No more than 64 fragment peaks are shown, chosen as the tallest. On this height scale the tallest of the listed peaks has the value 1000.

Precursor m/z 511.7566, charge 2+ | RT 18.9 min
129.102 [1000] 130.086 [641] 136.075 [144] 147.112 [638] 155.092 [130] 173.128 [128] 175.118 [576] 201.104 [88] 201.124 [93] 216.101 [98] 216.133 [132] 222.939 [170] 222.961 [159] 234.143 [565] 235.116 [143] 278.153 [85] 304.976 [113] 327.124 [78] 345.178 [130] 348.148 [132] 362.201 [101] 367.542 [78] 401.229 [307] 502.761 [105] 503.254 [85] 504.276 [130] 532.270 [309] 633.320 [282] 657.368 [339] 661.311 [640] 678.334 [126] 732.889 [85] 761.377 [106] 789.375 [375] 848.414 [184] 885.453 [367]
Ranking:
1. RLMMEQSK	99%
Mods: none | Chemical formula: C41H75N13O13S2 | Bonds covered: 5 of 7 | Protein match: A-kinase anchor protein 8-like (Akap8l, Q9R0L7) | Position in protein: 513-520
Fragment assignments:
y1-H2O 129.102
y1-NH3 130.086
b5 661.311
y1 147.112
y2 234.143
b6 789.375
b4 532.270
b3 401.229
a5 633.320
y2-H2O 216.133
a4 504.276
y3-NH3 345.178
a6 761.377
y3 362.201

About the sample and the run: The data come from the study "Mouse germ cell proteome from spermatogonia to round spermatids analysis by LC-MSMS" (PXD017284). Organism: Mus musculus. Recorded for this sample: material: male germ cells; fraction: fraction 3. Proteolytic enzyme: trypsin. Fragmentation by HCD; spectra measured on Q Exactive HF.